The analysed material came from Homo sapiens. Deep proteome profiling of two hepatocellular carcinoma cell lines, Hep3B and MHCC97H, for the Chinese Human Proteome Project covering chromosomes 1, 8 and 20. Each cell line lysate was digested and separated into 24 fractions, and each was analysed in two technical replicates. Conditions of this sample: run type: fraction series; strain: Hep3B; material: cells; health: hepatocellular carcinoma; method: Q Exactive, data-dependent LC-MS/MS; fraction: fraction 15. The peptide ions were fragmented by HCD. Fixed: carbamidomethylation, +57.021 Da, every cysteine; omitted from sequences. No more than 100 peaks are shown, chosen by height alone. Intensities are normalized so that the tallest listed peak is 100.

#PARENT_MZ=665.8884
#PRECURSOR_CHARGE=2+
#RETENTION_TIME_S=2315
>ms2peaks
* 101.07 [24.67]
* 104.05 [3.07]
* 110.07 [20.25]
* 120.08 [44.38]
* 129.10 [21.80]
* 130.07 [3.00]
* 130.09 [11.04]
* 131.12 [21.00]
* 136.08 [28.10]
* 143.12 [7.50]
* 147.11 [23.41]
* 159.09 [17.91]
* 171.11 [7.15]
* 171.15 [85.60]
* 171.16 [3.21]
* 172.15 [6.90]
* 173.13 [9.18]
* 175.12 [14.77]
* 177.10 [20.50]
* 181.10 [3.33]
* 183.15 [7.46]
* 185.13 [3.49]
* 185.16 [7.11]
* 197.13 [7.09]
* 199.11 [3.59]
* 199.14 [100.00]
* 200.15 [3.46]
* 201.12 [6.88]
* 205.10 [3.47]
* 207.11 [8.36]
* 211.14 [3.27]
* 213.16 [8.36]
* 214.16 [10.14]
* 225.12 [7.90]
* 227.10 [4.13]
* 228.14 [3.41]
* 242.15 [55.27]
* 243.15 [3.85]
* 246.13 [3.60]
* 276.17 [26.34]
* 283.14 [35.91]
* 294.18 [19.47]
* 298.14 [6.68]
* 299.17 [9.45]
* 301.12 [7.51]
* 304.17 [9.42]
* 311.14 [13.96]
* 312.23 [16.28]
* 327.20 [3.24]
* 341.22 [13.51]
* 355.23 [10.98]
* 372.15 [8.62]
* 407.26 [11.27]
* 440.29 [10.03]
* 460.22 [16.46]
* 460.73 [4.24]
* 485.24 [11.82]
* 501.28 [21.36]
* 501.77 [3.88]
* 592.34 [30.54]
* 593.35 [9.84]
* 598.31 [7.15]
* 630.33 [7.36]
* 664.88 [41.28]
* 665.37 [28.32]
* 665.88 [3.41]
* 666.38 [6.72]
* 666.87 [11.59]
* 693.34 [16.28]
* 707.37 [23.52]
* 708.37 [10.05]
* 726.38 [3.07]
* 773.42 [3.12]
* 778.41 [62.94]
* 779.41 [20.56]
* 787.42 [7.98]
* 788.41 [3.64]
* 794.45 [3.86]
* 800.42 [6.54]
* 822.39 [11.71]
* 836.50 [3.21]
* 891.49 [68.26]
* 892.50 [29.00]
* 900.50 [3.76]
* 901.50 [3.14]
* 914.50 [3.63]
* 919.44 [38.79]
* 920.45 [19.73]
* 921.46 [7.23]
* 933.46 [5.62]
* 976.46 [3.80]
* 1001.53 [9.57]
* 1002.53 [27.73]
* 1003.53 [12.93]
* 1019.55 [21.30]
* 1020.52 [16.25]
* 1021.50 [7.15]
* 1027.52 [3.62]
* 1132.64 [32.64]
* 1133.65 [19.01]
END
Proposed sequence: VVLQLADGQIFK
Chance of being right: 0.99
Mods: none
Chemical formula: C62H103N15O17
Monoisotopic mass: 1329.7656 Da
Explained intensity: 61%
Bonds covered: 9 of 11
Residues whose order the peaks leave open: G8-Q9
Assignments: y1 147.11 | y2 294.18 | y3 407.26 | y5 592.34 | y6 707.37 | y7 778.41 | y8 891.49 | y9 1019.55 | y10 1132.64 | b2 199.14 | b3 312.23 | b4 440.29 | y1-H2O 129.10 | y1-NH3 130.09 | y2-H2O 276.17 | y9-H2O 1001.53 | y9-NH3 1002.53 | y9-H2O^2 501.28 | a2 171.15 | LA internal 185.13 | VL-CO internal 185.16 | VL internal 213.16 | LQ-CO internal 214.16 | LQ internal 242.15 | GQI internal 299.17 | DGQ internal 301.12 | VLQ internal 341.22 | LQL internal 355.23 | ADGQ internal 372.15 | Q immonium 101.07 | F immonium 120.08 | a2 iso1 172.15 | b2 iso1 200.15 | LQ internal iso1 243.15 | y9-H2O^2 iso1 501.77 | y5 iso1 593.35 | y6 iso1 708.37 | y7 iso1 779.41 | y8 iso1 892.50 | y9-NH3 iso1 1003.53 | y10 iso1 1133.65